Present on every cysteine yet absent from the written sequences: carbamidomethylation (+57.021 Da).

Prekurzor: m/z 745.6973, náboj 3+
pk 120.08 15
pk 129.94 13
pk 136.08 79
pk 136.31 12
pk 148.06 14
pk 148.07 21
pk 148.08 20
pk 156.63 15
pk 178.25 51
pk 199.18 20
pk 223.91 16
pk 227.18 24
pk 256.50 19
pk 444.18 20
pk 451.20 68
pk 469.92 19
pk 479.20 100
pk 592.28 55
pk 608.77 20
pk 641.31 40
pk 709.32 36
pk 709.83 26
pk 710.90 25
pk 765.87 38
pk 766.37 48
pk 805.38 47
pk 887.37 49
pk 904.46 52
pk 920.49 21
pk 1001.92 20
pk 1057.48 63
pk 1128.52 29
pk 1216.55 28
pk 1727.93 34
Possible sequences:
* (-17.03)-QFGYLILTTSAGIMDHEEAR [good]
Modified residues: cyclisation to pyroglutamate on the N-terminus | Calculated mass: 2234.0678 Da | Precursor error: +1.0 ppm | Cleavages seen: 8 of 19 | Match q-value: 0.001 | Protein's organism: Caenorhabditis elegans | Precursor neutral mass: 2234.070 Da | Order not shown by the fragments: Q1-Y4, T8-S10, G12-I13, M14-D15, H16-R20
Peak labels: imm. F 120.08; imm. Y 136.08; internal-LI-CO 199.18; internal-LI 227.18; a4 451.20; b4 479.20; b5 592.28; y5 641.31; y13 2+ 709.32; y14 2+ 765.87; y14 2+ isotope 766.37; y7 887.37; y9 1057.48; y10 1128.52

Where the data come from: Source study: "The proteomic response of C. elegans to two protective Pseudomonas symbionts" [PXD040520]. This sample is of Caenorhabditis elegans origin. Conditions of this sample: material: whole body; genotype: wild type; treatment: Escherichia coli OP50 (control); time: 12 h post L4 (young adult); medium: peptone-free medium plates. Digestion was done with trypsin. The fragmentation method was HCD, and the measurements were made on Orbitrap Fusion Lumos.